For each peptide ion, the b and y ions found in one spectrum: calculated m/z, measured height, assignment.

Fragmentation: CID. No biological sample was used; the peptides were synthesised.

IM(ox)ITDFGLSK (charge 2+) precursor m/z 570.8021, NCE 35
1) [234.145 4] = y2
2) [261.127 25] = b2
3) [374.211 11] = b3
4) [404.250 4] = y4
5) [440.742 2] = y8 2+
6) [475.258 4] = b4
7) [514.260 17] = y9 2+
8) [551.319 14] = y5
9) [590.285 7] = b5
10) [666.346 8] = y6
11) [737.354 2] = b6
12) [767.393 41] = y7
13) [794.375 2] = b7
14) [880.477 100] = y8
15) [907.459 5] = b8
16) [994.491 2] = b9
17) [1027.513 5] = y9

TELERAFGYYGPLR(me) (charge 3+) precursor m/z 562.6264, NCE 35
1) [189.135 1] = y1
2) [200.139 2] = y3 2+
3) [231.098 16] = b2
4) [302.219 2] = y2
5) [310.182 13] = y5 2+
6) [344.182 2] = b3
7) [350.685 1] = b6 2+
8) [391.713 6] = y6 2+
9) [399.271 22] = y3
10) [420.224 2] = y7 2+
11) [424.219 5] = b7 2+
12) [452.730 3] = b8 2+
13) [456.293 66] = y4
14) [473.224 2] = b4
15) [493.758 3] = y8 2+
16) [529.277 1] = y9 2+
17) [534.261 35] = b9 2+
18) [607.327 9] = y10 2+
19) [615.793 33] = b10 2+
20) [619.356 44] = y5
21) [629.325 2] = b5
22) [644.304 15] = b11 2+
23) [671.849 20] = y11 2+
24) [700.362 4] = b6
25) [728.391 100] = y12 2+
26) [749.372 1] = b13 2+
27) [782.420 4] = y6
28) [792.912 3] = y13 2+
29) [839.441 13] = y7
30) [847.431 5] = b7
31) [904.452 7] = b8
32) [1067.516 13] = b9

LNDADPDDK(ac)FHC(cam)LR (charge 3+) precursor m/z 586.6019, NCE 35
1) [228.134 11] = b2
2) [343.161 12] = b3
3) [414.198 4] = b4
4) [448.234 1] = y3
5) [451.737 3] = y6 2+
6) [509.250 4] = y7 2+
7) [529.225 14] = b5
8) [566.764 2] = y8 2+
9) [615.290 86] = y9 2+
10) [655.786 1] = b11 2+
11) [672.804 69] = y10 2+
12) [708.322 51] = y11 2+
13) [741.305 1] = b7
14) [765.836 100] = y12 2+
15) [822.857 33] = y13 2+

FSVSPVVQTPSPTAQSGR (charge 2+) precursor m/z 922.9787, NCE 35
1) [319.172 3] = y3
2) [421.208 4] = b4
3) [447.231 4] = y4
4) [518.268 4] = y5
5) [614.818 1] = y12 2+
6) [617.329 6] = b6
7) [712.878 60] = y14 2+
8) [716.398 23] = b7
9) [756.394 23] = y15 2+
10) [803.401 7] = y8
11) [805.928 6] = y16 2+
12) [844.456 13] = b8
13) [849.444 2] = y17 2+
14) [900.453 100] = y9
15) [945.504 11] = b9
16) [1001.501 66] = y10
17) [1129.589 53] = b11
18) [1228.628 32] = y12
19) [1327.696 4] = y13
20) [1398.726 3] = b14
21) [1424.749 24] = y14
22) [1511.781 3] = y15
23) [1526.785 3] = b15
24) [1613.817 1] = b16
25) [1670.838 1] = b17

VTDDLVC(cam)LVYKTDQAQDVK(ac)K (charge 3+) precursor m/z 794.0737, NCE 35
1) [317.218 5] = y2
2) [416.287 4] = y3
3) [429.738 2] = y7 2+
4) [431.177 3] = b4
5) [487.251 1] = y8 2+
6) [531.314 11] = y4
7) [537.775 1] = y9 2+
8) [544.261 11] = b5
9) [601.822 14] = y10 2+
10) [643.330 12] = b6
11) [653.839 3] = b11 2+
12) [659.372 13] = y5
13) [683.354 27] = y11 2+
14) [704.363 6] = b12 2+
15) [730.409 14] = y6
16) [732.888 20] = y12 2+
17) [761.877 17] = b13 2+
18) [803.360 1] = b7
19) [825.906 4] = b14 2+
20) [858.468 9] = y7
21) [861.424 13] = b15 2+
22) [869.446 72] = y14 2+
23) [916.444 10] = b8
24) [918.980 63] = y15 2+
25) [925.454 13] = b16 2+
26) [973.495 8] = y8
27) [975.522 15] = y16 2+
28) [982.967 3] = b17 2+
29) [1015.513 10] = b9
30) [1033.035 15] = y17 2+
31) [1074.543 9] = y9
32) [1090.549 100] = y18 2+
33) [1117.554 28] = b19 2+
34) [1141.073 21] = y19 2+
35) [1178.576 8] = b10
36) [1306.671 1] = b11
37) [1522.746 1] = b13

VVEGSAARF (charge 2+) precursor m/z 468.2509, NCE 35
1) [166.086 7] = y1
2) [199.144 41] = b2
3) [322.187 6] = y2
4) [328.187 14] = b3
5) [369.182 8] = y7 2+
6) [385.208 18] = b4
7) [385.711 25] = b8 2+
8) [393.224 10] = y3
9) [418.717 15] = y8 2+
10) [464.262 3] = y4
11) [543.277 4] = b6
12) [551.294 7] = y5
13) [608.315 34] = y6
14) [614.314 2] = b7
15) [737.358 100] = y7
16) [770.416 10] = b8
17) [836.426 2] = y8